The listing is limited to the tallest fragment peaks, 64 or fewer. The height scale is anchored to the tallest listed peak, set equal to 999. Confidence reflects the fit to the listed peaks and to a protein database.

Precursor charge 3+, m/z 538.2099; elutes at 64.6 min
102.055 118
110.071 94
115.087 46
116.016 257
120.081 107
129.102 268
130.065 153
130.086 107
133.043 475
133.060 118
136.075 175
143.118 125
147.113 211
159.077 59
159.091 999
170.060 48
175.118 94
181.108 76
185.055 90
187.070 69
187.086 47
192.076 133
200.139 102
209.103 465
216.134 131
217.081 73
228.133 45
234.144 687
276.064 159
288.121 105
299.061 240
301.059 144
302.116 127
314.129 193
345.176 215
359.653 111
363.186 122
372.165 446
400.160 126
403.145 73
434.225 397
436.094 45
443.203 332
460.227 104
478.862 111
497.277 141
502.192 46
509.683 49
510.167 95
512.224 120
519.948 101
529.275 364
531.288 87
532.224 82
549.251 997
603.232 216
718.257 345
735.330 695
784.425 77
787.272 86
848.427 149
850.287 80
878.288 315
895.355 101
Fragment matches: E immonium = 102.055 | H immonium = 110.071 | y1-18 = 129.102 | y1-17 = 130.086 | C(cam) immonium = 133.043 | Y immonium = 136.075 | y1 = 147.113 | DA-28 internal = 159.077 | W immonium = 159.091 | a2 = 181.108 | DA internal = 187.070 | b2 = 209.103 | y2-18 = 216.134 | ES internal = 217.081 | y2 = 234.144 | C[+57.0215]D internal = 276.064 | y3-18 = 345.176 | y6-17^2+ = 359.653 | y3 = 363.186 | b3 = 372.165 | DAES internal = 403.145 | y4 = 434.225 | C[+57.0215]DC[+57.0215] internal = 436.094 | b4 = 443.203 | WDAE internal = 502.192 | YAC[+57.0215]D internal = 510.167 | y5-17 = 532.224 | y5 = 549.251 | b5 = 603.232 | b6 = 718.257 | y6 = 735.330 | b7 = 878.288 | y7 = 895.355
Peptide: AHYAC[+57.0215]DC[+57.0215]WDAESK
Confidence in the match: 99%
Modified residues: carbamidomethylation on C5 and carbamidomethylation on C7 | Chemical formula: C67H93N19O24S2 | Theoretical neutral mass: 1611.6082 Da | Intensity explained: 70% | Cleavages seen: 11 of 12 | Organism: Homo sapiens

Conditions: The sample was taken from Homo sapiens. Recorded for this sample: material: colorectal tissue, microdissected cells (FFPE); clinical group: normal mucosa. Fragmentation = HCD.